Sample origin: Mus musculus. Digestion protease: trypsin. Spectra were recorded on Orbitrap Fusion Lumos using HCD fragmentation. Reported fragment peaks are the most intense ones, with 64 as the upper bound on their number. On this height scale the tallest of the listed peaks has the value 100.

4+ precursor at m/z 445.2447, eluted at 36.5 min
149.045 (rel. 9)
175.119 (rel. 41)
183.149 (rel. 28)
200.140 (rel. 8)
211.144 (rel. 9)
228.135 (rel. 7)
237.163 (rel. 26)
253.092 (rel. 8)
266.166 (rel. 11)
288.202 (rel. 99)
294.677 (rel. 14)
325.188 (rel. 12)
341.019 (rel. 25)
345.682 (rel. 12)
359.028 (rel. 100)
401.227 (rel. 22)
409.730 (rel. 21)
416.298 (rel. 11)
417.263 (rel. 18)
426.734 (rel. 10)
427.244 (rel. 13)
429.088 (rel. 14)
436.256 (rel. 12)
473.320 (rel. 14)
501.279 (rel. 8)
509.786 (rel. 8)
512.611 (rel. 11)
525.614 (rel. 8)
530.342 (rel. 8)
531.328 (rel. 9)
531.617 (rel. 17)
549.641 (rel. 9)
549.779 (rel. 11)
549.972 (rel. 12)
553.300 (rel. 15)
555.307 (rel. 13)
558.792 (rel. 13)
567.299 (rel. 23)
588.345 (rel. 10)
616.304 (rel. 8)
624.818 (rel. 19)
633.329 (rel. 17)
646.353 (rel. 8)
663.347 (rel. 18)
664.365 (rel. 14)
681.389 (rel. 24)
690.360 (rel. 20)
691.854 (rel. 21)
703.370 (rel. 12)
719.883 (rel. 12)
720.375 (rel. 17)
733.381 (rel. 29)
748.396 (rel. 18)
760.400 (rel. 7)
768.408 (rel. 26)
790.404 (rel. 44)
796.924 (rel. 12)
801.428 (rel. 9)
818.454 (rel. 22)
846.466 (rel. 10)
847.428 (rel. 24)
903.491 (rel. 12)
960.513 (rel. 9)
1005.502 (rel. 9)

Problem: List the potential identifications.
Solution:
1) KPLNIDHLSDDK[GG]LR | confident, 98%

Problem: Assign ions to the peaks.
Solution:
175.119,y1
288.202,y2
325.188,PLN internal
409.730,b7++
436.256,b4-NH3
501.279,b9-NH3++
509.786,b9++
530.342,y3
553.300,PLNID internal
558.792,b10-NH3++
567.299,b10++
616.304,b11-NH3++
624.818,b11++
663.347,y10++
664.365,b6-NH3
681.389,b6
690.360,PLNIDH internal
720.375,y11++
760.400,y5
768.408,y12-NH3++
801.428,b7-NH3
818.454,b7
847.428,y6
960.513,y7

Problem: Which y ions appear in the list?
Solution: y1, y2, y3, y5, y6, y7, y10 and y11.